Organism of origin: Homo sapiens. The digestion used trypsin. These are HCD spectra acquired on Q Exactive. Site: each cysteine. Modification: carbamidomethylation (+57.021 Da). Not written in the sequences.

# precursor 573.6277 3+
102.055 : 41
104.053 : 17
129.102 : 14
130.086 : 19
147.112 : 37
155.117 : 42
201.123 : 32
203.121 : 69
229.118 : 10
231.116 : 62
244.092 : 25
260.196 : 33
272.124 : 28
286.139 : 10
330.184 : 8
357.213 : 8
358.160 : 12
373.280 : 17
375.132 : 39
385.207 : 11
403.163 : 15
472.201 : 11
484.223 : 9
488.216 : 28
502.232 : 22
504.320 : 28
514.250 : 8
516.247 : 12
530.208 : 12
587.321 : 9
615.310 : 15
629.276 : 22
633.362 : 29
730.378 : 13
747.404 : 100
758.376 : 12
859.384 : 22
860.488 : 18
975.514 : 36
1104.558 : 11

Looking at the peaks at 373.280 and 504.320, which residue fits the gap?
Gap 131.040: methionine (M), residue mass 131.040.

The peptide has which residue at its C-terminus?
K (lysine).

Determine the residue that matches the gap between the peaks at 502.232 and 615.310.
With a residue mass of 113.084, leucine or isoleucine (L/I) matches the gap of 113.078.

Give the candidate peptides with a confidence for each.
VMVGDLEDINEMIIK - high

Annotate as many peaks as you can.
[(102.055, "imm(E)"), (104.053, "imm(M)"), (129.102, "y1-H2O+"), (130.086, "y1-NH3+"), (147.112, "y1+"), (201.123, "internal DL-CO"), (203.121, "a2+"), (229.118, "internal DL"), (231.116, "b2+"), (244.092, "internal NE"), (260.196, "y2+"), (272.124, "internal VGD"), (286.139, "internal GDL"), (330.184, "b3+"), (358.160, "internal DLE"), (373.280, "y3+"), (375.132, "internal NEM"), (385.207, "internal VGDL"), (403.163, "internal MVGD"), (472.201, "internal EDIN"), (484.223, "b5-H2O+"), (488.216, "internal INEM"), (502.232, "b5+"), (504.320, "y4+"), (587.321, "a6+"), (615.310, "b6+"), (633.362, "y5+"), (730.378, "y6-NH3+"), (747.404, "y6+"), (859.384, "b8+"), (860.488, "y7+"), (975.514, "y8+"), (1104.558, "y9+")]

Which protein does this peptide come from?
Dystrophin (DMD, P11532), residues 2498 to 2512.

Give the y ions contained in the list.
y1, y2, y3, y4, y5, y6, y7, y8 and y9.